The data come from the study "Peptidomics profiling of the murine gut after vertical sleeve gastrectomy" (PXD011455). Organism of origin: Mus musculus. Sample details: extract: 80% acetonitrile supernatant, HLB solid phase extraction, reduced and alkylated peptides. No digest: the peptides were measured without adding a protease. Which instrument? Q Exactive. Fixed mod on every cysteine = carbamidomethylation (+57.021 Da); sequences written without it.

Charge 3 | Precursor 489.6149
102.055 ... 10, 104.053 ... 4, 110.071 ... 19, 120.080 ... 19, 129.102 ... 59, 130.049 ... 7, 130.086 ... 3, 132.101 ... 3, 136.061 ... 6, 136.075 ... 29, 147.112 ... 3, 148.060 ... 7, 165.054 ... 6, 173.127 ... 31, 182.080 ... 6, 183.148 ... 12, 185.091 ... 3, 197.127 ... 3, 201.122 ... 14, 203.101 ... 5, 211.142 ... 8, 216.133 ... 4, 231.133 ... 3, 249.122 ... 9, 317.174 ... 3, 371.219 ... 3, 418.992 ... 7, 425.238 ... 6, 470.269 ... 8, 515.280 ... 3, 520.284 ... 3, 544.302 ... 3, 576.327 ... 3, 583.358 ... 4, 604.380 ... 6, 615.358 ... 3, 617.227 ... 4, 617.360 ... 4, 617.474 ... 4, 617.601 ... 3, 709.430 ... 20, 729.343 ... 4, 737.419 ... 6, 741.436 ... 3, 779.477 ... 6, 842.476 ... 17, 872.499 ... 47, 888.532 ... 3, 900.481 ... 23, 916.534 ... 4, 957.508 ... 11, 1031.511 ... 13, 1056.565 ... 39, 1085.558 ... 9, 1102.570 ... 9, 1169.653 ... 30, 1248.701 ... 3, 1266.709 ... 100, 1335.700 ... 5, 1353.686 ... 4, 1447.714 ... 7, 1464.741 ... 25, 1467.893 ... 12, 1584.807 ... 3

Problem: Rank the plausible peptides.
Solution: SLPLVDTHSKRTL
Confidence in the match: very strong

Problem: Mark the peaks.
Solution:
  1266.709 y11
  1056.565 y9
  173.127 a2
  1169.653 y10
  110.071 H immonium
  842.476 y7
  201.122 b2
  957.508 y8
  425.238 internal PLVD
  604.380 y5
  741.436 y6
  1248.701 y11-H2O
  371.219 y6^2
  576.327 y10-H2O^2
  520.284 y9-NH3^2
  132.101 y1